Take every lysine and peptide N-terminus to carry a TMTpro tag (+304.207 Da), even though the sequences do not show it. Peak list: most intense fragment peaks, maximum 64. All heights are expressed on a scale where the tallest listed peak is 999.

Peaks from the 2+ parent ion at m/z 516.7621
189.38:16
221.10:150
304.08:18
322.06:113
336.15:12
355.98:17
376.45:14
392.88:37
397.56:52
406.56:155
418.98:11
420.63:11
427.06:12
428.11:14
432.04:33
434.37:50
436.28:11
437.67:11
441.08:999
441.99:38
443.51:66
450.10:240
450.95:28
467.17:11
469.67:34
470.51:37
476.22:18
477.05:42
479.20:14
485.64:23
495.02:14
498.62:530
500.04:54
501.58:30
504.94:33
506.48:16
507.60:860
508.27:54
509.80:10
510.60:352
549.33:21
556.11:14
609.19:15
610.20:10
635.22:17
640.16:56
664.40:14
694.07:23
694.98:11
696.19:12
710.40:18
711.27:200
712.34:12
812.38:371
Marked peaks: y2+ = 221.10; y3+ = 322.06; y4+ = 392.88; b2+ = 477.05; precursor-H2O++ = 507.60; b3+ = 640.16; b4+ = 711.27; b4+ isotope = 712.34; b5+ = 812.38
Best candidate: ATYATSD
Probability: 95%
Modifications: only the fixed ones | Monoisotopic mass: 1031.5096 Da | Mass error: +0.1 ppm | Share of listed intensity explained: 37% | Backbone bonds with an ion: 4 of 6 | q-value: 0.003 | Taxon: Achromobacter lyticus | Neutral mass: 1031.510 Da | Termini: one end was not made by the enzyme

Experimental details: Biological source: Homo sapiens. Recorded for this sample: strain: THP-1; material: cells, anti-FLAG immunoprecipitate; treatment: anti-FLAG pull-down; mixed bait: parental, FLAG-KANSL2, FLAG-KANSL3, FLAG-KAT8. The protein sample was treated with trypsin for digestion. MS/MS on Orbitrap Fusion Lumos, fragmentation by CID. Expect fragment mass errors of up to 0.5 m/z.